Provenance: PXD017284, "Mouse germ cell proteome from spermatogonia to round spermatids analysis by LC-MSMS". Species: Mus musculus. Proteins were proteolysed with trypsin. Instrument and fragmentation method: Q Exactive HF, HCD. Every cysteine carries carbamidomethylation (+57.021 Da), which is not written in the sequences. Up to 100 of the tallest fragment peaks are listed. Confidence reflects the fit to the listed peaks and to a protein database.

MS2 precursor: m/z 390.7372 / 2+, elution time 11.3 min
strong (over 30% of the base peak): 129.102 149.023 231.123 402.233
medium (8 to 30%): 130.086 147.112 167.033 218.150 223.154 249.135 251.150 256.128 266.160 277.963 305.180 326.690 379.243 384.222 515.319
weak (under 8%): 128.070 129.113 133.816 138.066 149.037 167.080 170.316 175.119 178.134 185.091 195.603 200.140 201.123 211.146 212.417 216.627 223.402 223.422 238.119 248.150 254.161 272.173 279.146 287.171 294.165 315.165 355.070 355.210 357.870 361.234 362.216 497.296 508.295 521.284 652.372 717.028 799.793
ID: KHIPSAK (confidence 0.99)
Elemental formula: C35H61N11O9
Monoisotopic mass: 779.4654 Da
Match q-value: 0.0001
From protein: E3 ubiquitin-protein ligase UBR4 (Ubr4, A2AN08)
Location: 4694-4700
Organism: Mus musculus
Residues whose order the peaks leave open: none
Assigned peaks:
y1-H2O+	129.102
y1-NH3+	130.086
y1+	147.112
y2-H2O+	200.140
y2-NH3+	201.123
y2+	218.150
int PSA-H2O	238.119
b2-H2O+	248.150
b2-NH3+	249.135
int PSA	256.128
b2+	266.160
y3-H2O+	287.171
y3+	305.180
y6++	326.690
b3-H2O+	361.234
b3-NH3+	362.216
b3+	379.243
y4-H2O+	384.222
y4+	402.233
y5+	515.319
y6+	652.372